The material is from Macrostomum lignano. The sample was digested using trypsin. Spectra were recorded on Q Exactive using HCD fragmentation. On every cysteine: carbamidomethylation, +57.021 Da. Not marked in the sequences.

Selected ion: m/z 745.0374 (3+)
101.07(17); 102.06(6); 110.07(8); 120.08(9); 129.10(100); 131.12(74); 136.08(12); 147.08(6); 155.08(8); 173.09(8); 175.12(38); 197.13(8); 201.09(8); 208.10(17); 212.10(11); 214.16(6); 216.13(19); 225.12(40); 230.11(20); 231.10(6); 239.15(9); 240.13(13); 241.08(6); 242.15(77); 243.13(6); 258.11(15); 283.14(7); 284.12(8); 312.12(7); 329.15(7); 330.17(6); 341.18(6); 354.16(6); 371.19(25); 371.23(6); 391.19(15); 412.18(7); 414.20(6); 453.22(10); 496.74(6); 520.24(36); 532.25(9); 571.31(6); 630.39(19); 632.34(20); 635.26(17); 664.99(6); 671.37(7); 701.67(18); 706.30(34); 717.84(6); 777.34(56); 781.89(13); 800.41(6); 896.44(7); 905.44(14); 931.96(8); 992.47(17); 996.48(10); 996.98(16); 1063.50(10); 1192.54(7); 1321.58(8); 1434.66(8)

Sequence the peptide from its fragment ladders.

The neutral mass calculated from the precursor m/z 745.0374 and charge 3+ is 2232.090 Da.

y series read C-terminus first; origin at water plus a proton (19.018):
y1 175.12: +156.10 = R
y3 391.19: +216.07 = maybe D + T, or E + S; order not shown
y4 520.24: +129.05 = E
y5 635.26: +115.02 = D
y6 706.30: +71.04 = A
y7 777.34: +71.04 = A
y8 905.44: +128.10 = K
y9 992.47: +87.03 = S
y10 1063.50: +71.03 = A
y11 1192.54: +129.04 = E
y12 1321.58: +129.04 = E
y13 1434.66: +113.08 = L/I
Whole peptide (MH+) minus the last y ion: 798.44 = a gap that this step does not resolve

b-ion ladder, read starting at the N-terminus, from a single proton (1.007):
b2 242.15: +241.14 = maybe L/I + Q; order not shown
b3 371.19: +129.04 = E

Given the precursor mass, the b ion at 371.19 and the y ion at 1434.66 break bonds that are 428.25 apart: a gap that this step does not resolve

The steps fix <gap 241.14>E<gap 428.25>LEEASKAADE<gap 216.07>R, where a mass stands for residues that they leave open. I and L are not distinguished.

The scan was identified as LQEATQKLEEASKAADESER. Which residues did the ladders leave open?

Gap 241.14 -> LQ (241.143)
Gap 428.25 -> ATQK (428.238)
Gap 216.07 -> SE (216.075)
Its calculated mass is 2232.087 Da, and the precursor gives 2232.090.

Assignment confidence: 99%
Ion assignments: imm. Q at 101.07, imm. E at 102.06, internal AT-H2O at 155.08, internal AT at 173.09, y1 at 175.12, internal EA at 201.09, internal TQ-H2O at 212.10, a2 at 214.16, internal SK at 216.13, b2-NH3 at 225.12, internal TQ at 230.11, b2 at 242.15, internal LE at 243.13, internal QE at 258.11, internal QEA at 329.15, b3-NH3 at 354.16, b3 at 371.19, internal KLE at 371.23, y3 at 391.19, y8^2 at 453.22, y9^2 at 496.74, y4 at 520.24, y10^2 at 532.25, y5 at 635.26, y6 at 706.30, y13^2 at 717.84, y7 at 777.34, y14^2 at 781.89, y16^2 at 896.44, y8 at 905.44, y17^2 at 931.96, y9 at 992.47, y18^2 at 996.48, y18^2 isotope at 996.98, y10 at 1063.50, y11 at 1192.54, y12 at 1321.58, y13 at 1434.66